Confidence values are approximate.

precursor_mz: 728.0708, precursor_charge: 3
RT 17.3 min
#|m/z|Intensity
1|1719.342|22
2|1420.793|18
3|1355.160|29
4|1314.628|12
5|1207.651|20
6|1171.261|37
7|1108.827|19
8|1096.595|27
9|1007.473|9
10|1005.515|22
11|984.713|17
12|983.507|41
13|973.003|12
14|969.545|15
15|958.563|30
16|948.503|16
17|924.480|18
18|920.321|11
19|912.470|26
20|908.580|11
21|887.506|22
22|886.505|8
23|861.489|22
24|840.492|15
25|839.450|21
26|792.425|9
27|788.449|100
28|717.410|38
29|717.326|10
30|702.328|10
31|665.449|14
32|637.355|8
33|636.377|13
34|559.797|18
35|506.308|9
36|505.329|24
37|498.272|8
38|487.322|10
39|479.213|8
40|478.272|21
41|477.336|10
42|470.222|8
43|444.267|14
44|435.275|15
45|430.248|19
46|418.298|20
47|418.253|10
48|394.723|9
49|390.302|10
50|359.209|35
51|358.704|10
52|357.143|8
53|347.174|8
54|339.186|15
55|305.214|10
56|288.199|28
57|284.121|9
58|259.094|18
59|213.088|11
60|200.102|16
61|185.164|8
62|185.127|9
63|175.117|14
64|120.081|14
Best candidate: [TMTpro]-LSPDAVAQLAFQMAFLR, confident
Mods: a TMTpro tag on the N-terminus
Molecular formula: C94[13C]7H161N23[15N]2O26S
Precursor mass error: -1.6 ppm
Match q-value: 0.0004
From protein: Carnitine O-palmitoyltransferase 2, mitochondrial (CPT2, P23786)
Position in protein: 461-477
Neutral mass: 2181.191 Da
Fragment annotation: 175.117 is y(1), 288.199 is y(2), 435.275 is y(3), 506.308 is y(4), 637.355 is y(5), 912.470 is y(7), 983.507 is y(8), 1096.595 is y(9), 839.450 is y(15)²⁺, 418.298 is b(1), 505.329 is b(2), 717.410 is b(4), 788.449 is b(5), 887.506 is b(6), 958.563 is b(7), 418.253 is y(3)-NH3, 1207.651 is y(10)-NH3, 487.322 is b(2)-H2O, 390.302 is a(1), 477.336 is a(2), 185.127 is int(LA), 200.102 is int(AQ), 213.088 is int(PD), 284.121 is int(PDA), 347.174 is int(AFQ), 120.081 is F immonium, 305.214 is whole tag

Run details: Derived from Homo sapiens. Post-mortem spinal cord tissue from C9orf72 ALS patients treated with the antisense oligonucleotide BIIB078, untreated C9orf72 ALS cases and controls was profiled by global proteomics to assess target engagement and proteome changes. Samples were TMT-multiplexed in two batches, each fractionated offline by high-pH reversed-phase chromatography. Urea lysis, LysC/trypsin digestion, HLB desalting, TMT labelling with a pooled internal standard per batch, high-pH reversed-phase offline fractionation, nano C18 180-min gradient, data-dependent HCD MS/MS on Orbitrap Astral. Sample details: run type: fraction series; material: spinal cord tissue; extract: high-pH reversed-phase peptide fraction; fraction: 56. For digestion, trypsin was used. Mass spectrometer Orbitrap Astral, fragmentation HCD.